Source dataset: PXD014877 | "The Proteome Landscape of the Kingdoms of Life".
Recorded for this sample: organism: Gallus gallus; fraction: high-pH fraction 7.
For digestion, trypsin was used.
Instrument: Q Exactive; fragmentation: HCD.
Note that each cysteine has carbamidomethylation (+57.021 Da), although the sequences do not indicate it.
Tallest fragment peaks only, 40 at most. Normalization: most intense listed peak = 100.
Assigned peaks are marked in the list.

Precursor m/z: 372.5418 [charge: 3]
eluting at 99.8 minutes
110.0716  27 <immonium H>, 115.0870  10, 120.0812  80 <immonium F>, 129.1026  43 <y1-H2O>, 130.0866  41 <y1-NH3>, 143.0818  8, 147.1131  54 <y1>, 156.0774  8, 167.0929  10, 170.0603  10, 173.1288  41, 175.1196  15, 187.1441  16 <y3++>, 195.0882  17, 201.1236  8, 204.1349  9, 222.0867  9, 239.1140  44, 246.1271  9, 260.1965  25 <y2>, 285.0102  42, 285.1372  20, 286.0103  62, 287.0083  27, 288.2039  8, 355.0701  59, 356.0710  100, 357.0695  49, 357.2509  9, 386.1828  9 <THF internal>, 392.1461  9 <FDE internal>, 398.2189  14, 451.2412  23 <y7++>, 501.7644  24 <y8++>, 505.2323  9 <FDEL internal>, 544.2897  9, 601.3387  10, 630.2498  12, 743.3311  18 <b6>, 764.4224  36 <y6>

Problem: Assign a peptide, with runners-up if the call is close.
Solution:
- ITHFDELLK (confidence 99%)

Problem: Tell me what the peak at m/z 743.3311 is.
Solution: mz=743.3311; ion=b6; description=the first 6 residues (ITHFDE), charge 1+